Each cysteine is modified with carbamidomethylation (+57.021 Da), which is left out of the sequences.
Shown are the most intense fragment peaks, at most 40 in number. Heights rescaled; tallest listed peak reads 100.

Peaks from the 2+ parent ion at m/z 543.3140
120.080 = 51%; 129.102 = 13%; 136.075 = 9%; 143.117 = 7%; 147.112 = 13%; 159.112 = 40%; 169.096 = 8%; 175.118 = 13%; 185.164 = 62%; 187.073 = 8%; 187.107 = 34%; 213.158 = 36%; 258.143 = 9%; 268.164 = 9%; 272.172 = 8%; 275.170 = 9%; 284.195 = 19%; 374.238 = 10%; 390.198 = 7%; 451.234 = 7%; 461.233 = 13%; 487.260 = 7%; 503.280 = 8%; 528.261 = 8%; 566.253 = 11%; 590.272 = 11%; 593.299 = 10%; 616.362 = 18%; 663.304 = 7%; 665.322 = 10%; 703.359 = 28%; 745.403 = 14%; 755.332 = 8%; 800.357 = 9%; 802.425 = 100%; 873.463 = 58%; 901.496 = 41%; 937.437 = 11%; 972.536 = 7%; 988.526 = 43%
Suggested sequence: IVAVLEANEK (prob. 99%)
Modified residues: none
Molecular formula: C48H84N12O16
Calculated mass: 1084.6128 Da
Precursor mass error: +0.6 ppm
Bonds covered: 8 of 9
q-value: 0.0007
Order taken from the database: N8-E9
Explained peaks:
- y1, 147.112
- y3, 390.198
- y4, 461.233
- y5, 590.272
- y6, 703.359
- y7, 802.425
- y8, 873.463
- y9, 972.536
- b2, 213.158
- b3, 284.195
- y1-H2O, 129.102
- y2-H2O, 258.143
- a2, 185.164

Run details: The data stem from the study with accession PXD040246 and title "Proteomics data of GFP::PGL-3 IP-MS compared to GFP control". In terms of species, the sample is from Caenorhabditis elegans. Immunoprecipitation-mass spectrometry was used to identify protein components of PGL granules in heat-stressed Caenorhabditis elegans embryos. GFP::PGL-3 was pulled down with GFP-Trap beads from extracts of embryos grown at 26 °C and compared with a GFP-only control pull-down. Digested with trypsin. Precursors were fragmented using HCD; instrument: Orbitrap Exploris 480.